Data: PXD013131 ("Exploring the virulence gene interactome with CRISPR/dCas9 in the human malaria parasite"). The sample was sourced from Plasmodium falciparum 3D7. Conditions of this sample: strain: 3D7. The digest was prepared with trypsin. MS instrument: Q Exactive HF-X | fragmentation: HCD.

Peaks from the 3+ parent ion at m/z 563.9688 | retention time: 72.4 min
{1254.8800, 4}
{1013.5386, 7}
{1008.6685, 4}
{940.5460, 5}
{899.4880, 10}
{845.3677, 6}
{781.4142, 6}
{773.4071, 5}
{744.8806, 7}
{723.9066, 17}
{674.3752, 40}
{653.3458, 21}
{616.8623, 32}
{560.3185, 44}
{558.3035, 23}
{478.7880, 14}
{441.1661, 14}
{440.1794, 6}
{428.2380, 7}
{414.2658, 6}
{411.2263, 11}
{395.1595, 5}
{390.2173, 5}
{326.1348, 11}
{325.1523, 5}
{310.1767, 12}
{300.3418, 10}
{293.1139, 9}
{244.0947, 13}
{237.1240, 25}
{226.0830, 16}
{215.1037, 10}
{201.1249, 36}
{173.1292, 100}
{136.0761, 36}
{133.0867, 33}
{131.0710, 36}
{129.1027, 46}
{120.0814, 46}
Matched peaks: 560.3185 y9++, 674.3752 y11++, 136.0761 imm. Y, 616.8623 y10++, 723.9066 y12++, 226.0830 b2-H2O, 441.1661 b4-NH3, 478.7880 y8++, 244.0947 b2, 326.1348 b3-NH3, 428.2380 y3-NH3, 845.3677 b7-H2O, 414.2658 y7++, 440.1794 b4-H2O, 325.1523 b3-H2O
Assignment: QDVDLYEILGVNRR
Certainty: high
Modifications: none | Chemical formula: C73H120N22O24 | Calculated monoisotopic mass: 1688.8846 Da | Bonds covered: 6 of 13 | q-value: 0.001 | Source protein: DnaJ protein, putative (PF3D7_1473200, Q8IKA6) | Position in protein: 5-18 | Neutral mass: 1688.885 Da